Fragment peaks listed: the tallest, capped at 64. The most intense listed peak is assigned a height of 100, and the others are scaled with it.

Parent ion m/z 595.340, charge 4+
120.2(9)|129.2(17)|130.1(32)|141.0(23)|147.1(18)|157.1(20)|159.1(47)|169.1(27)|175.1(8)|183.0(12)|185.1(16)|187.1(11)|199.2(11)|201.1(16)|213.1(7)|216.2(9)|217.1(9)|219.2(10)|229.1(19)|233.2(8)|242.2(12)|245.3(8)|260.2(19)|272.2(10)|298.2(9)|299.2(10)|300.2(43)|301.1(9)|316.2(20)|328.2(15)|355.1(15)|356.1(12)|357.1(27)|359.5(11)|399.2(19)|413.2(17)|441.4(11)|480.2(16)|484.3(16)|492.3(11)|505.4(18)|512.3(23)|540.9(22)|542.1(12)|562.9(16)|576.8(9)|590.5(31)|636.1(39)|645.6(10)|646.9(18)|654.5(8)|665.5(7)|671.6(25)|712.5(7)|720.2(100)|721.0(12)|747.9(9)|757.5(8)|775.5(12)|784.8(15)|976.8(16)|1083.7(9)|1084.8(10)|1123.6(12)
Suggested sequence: LADLVLWEPAFFGVRPHAVIK - 99%
PTMs: none
Chemical formula: C116H176N28O26
Calculated monoisotopic mass: 2377.3311 Da
Intensity explained: 46%
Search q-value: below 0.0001
Measured neutral mass: 2377.331 Da
Stretches of unproven order: L1-A2, L6-W7, F12-V19
Fragment assignments: 147.1 = y1, 260.2 = y2, 1123.6 = y10, 636.1 = y11++, 671.6 = y12++, 720.2 = y13++, 784.8 = y14++, 185.1 = b2, 300.2 = b3, 413.2 = b4, 512.3 = b5, 130.1 = y1-NH3, 242.2 = y2-H2O, 157.1 = a2, 272.2 = a3, 484.3 = a5, 590.5 = p-H2O++++, 120.2 = F immonium, 159.1 = W immonium

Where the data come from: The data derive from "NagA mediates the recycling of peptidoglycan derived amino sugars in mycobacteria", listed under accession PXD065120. The sample was taken from Mycolicibacterium smegmatis. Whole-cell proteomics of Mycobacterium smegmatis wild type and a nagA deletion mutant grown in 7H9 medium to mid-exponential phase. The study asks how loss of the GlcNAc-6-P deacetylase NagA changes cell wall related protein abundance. The sample: material: whole cells; medium: Middlebrook 7H9; time: mid-exponential phase (OD600 0.8); genotype: wild type. The protease here was trypsin. Tandem mass spectra were obtained on Orbitrap Fusion. The fragment scans are low resolution (about ±0.5 m/z).